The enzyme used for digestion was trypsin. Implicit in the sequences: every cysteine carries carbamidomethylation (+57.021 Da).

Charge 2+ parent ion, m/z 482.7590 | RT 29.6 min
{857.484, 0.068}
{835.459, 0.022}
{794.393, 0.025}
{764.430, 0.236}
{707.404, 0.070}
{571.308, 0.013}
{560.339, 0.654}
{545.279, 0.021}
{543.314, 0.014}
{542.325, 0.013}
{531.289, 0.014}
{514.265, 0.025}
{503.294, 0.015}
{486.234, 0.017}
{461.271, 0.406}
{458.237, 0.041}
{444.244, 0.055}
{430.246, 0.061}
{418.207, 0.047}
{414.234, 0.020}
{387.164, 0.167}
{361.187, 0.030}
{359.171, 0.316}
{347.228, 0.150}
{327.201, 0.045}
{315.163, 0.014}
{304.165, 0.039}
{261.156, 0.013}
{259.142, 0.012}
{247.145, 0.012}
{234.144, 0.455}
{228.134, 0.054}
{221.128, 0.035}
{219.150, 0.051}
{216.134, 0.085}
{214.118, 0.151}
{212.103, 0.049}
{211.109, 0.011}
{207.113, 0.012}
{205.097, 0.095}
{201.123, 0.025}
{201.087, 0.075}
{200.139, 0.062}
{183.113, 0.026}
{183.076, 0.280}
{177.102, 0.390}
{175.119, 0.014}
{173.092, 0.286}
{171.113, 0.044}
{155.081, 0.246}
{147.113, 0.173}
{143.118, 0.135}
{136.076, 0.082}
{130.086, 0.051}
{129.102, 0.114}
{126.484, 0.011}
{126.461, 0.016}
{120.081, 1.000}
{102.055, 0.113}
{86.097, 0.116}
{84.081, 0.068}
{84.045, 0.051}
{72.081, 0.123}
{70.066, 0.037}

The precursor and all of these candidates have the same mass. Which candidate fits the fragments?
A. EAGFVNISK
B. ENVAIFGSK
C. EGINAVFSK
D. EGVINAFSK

Best fit: A

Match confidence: 99%
Peak annotations: y1 = 147.113, y2 = 234.144, y3 = 347.228, y4 = 461.271, y5 = 560.339, y6 = 707.404, y7 = 764.430, y8 = 835.459, b2 = 201.087, y1-H2O = 129.102, y1-NH3 = 130.086, y2-H2O = 216.134, y4-NH3 = 444.244, y5-H2O = 542.325, y5-NH3 = 543.314, b2-H2O = 183.076, b4-H2O = 387.164, b5-H2O = 486.234, a1 = 102.055, a2 = 173.092, internal GF-CO = 177.102, internal IS-H2O = 183.113, internal NI-CO = 200.139, internal IS = 201.123, internal GF = 205.097, internal VN = 214.118, internal FV-CO = 219.150, internal NI = 228.134, internal FV = 247.145, internal GFV = 304.165, internal NIS = 315.163, internal VNI = 327.201, internal FVN = 361.187, internal VNIS = 414.234, internal GFVN = 418.207, immonium V = 72.081, immonium E-H2O = 84.045, immonium K-NH3 = 84.081, immonium L/I = 86.097, immonium F = 120.081